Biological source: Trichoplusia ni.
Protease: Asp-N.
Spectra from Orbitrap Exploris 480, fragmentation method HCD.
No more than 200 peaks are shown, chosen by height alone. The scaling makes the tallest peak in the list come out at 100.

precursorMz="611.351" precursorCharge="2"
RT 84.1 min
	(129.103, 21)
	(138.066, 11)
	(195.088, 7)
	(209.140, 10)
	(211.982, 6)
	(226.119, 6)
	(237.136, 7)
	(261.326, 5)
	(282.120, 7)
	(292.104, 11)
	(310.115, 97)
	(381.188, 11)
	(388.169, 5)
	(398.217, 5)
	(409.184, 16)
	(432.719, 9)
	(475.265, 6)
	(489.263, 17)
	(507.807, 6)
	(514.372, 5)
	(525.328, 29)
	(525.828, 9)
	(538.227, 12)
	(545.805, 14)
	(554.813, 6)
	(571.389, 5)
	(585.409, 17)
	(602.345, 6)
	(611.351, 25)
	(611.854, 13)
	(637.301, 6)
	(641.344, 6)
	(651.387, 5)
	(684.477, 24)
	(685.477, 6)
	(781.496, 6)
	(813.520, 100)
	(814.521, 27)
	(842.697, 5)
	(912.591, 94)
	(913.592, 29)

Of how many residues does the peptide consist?
11 residues in total.

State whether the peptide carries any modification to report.
No, there is none to report.

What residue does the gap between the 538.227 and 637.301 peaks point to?
Between the peaks lies a gap of 99.074, matching valine (V), for which the residue mass is 99.068.

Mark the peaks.
y4 514.37; y5 +A 585.41; y6 +V 684.48; y7 +E 813.52; y8 +V 912.59; y9^2+ +H 525.33; b3 +DGH 310.12; b4 +V 409.18; b5 +E 538.23; b6 +V 637.30; b8^2+ +AR 432.72; b9^2+ +L 489.26; b10^2+ +L 545.81; b3-H2O 292.10; a3 282.12; a4 381.19; parent-H2O^2+ 602.35; parent^2+ 611.35; GH internal 195.09; HV-CO internal 209.14; HV internal 237.14; y9^2+ iso1 525.83; parent^2+ iso1 611.85; y6 iso1 685.48; y7 iso1 814.52; y8 iso1 913.59

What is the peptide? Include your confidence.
{"DGHVEVARLLL": "high, 99%"}

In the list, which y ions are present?
y4, y5, y6, y7, y8 and y9.

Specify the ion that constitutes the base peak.
Ion y7 is the peak at m/z 813.520: the last 7 residues (EVARLLL), charge 1+.

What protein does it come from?
Ankyrin repeat domain-containing protein 17 isoform X1 (LOC113496677, A0A7E5VUF2), residues 406 to 416.

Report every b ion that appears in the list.
b3, b4, b5, b6, b8, b9 and b10.